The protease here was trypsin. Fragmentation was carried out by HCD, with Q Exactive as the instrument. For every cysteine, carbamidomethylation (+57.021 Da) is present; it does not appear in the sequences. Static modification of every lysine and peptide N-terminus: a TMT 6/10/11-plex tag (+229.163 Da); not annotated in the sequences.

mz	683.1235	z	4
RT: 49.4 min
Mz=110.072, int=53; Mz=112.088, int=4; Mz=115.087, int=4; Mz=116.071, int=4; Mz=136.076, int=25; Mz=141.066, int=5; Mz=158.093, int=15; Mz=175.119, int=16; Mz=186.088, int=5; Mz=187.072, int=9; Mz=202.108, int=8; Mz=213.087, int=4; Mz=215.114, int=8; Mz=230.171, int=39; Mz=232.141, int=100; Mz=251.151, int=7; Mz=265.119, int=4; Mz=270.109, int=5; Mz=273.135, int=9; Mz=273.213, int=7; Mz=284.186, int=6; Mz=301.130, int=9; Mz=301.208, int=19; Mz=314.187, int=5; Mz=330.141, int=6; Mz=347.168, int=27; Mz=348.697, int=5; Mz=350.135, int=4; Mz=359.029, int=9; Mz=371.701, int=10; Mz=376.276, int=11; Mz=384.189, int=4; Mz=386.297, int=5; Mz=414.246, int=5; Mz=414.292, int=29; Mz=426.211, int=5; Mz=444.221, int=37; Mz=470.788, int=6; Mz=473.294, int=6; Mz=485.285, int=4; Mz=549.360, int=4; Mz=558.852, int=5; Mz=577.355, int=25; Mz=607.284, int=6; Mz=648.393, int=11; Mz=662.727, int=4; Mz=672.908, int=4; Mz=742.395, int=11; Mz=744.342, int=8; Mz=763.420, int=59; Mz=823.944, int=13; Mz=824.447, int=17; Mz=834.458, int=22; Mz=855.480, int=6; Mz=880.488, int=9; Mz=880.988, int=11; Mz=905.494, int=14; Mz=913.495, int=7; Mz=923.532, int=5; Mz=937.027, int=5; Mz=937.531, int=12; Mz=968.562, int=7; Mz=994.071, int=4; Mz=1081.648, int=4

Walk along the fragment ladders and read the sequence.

Precursor m/z 683.1235, charge 4+, neutral mass 2728.465 Da.

Reading from the C-terminal end, the y series starts at water plus a proton (19.018):
y1 175.119: +156.101 = R
y2 232.141: +57.022 = G
y3 347.168: +115.027 = D
y4 444.221: +97.053 = P
y5 607.284: +163.063 = Y
y6 744.342: +137.058 = H
What is left from the last y ion to MH+: 1985.13 = an unassigned stretch

b series, N-terminal residue first, counted from a proton (1.007):
b1 301.208: +300.201 = A with the terminal +229.16
b2 414.292: +113.084 = L/I
b3 577.355: +163.063 = Y
b4 648.393: +71.038 = A
b5 763.420: +115.027 = D
b6 834.458: +71.038 = A
b7 905.494: +71.036 = A

From b 905.494, y 744.342 and the neutral mass: 1080.64 = an unassigned stretch

Together the steps give ALYADAA{1080.64}HYPDGR, with each open stretch written as its mass. L stands for leucine or isoleucine, which have the same mass.

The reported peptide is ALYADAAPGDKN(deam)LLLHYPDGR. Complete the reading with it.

PGDK(tmt)N(deam)LLL weighs 1080.638, for the gap of 1080.64.
The peptide's calculated mass is 2728.459 Da.

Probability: 90%
Peak annotations: y2+ = 232.141 | b5+ = 763.420 | immonium H = 110.072 | intact tag = 230.171 | y4+ = 444.221 | b2+ = 414.292 | y3+ = 347.168 | immonium Y = 136.076 | b3+ = 577.355 | b6+ = 834.458 | b1+ = 301.208 | b12++ M+1 = 824.447 | y1+ = 175.119 | y1-NH3+ = 158.093 | b7+ = 905.494 | b12++ = 823.944 | b13++ M+1 = 880.988 | b4+ = 648.393 | internal PGDKN(deam) = 742.395 | internal HY = 301.130 | b13++ = 880.488 | internal AD = 187.072 | internal HY-CO = 273.135 | y6+ = 744.342 | y2-NH3+ = 215.114 | internal LH = 251.151 | a1+ = 273.213 | internal DK = 473.294 | y5+ = 607.284 | internal PGDKN(deam)L = 855.480 | y3-NH3+ = 330.141 | y4-H2O+ = 426.211 | b14++ = 937.027 | internal PGD = 270.109 | a2+ = 386.297 | internal PD = 213.087 | internal YAD = 350.135 | a3+ = 549.360 | immonium R-NH3 = 112.088